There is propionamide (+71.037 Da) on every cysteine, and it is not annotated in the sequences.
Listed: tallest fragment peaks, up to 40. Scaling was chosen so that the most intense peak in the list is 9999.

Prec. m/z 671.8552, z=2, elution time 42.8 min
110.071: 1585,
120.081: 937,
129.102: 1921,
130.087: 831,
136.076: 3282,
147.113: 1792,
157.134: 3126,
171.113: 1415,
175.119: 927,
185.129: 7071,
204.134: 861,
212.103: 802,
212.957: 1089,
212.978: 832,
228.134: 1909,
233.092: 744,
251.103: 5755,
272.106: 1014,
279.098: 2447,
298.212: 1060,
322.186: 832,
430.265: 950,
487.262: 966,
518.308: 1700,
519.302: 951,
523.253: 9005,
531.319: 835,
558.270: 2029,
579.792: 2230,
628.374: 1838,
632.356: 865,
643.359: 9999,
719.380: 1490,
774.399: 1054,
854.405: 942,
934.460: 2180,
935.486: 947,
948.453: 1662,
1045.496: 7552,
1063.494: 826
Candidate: AILPCQDTPSVK (prob. 0.99)
Molecular formula: C58H99N15O19S | Precursor error: -0.3 ppm | Cleavages seen: 7 of 11 | From protein: Leukotriene A-4 hydrolase (LTA4H, Q3SZH7) | Taxon: Bos taurus | Order not shown by the fragments: A1-I2, Q6-D7, P9-V11
Annotation:
* 147.11 = y1
* 430.27 = y4
* 531.32 = y5
* 774.40 = y7
* 948.45 = y8
* 1045.50 = y9
* 523.25 = y9^2
* 579.79 = y10^2
* 185.13 = b2
* 298.21 = b3
* 129.10 = y1-H2O
* 130.09 = y1-NH3
* 157.13 = a2
* 272.11 = internal PC

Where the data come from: The sample is from Bos taurus. Conditions of this sample: strain: German Holstein; material: kidney cortex and medulla; medium: total mixed ration, 15% crude protein. Digest: trypsin. For these measurements the instrument was Q Exactive HF.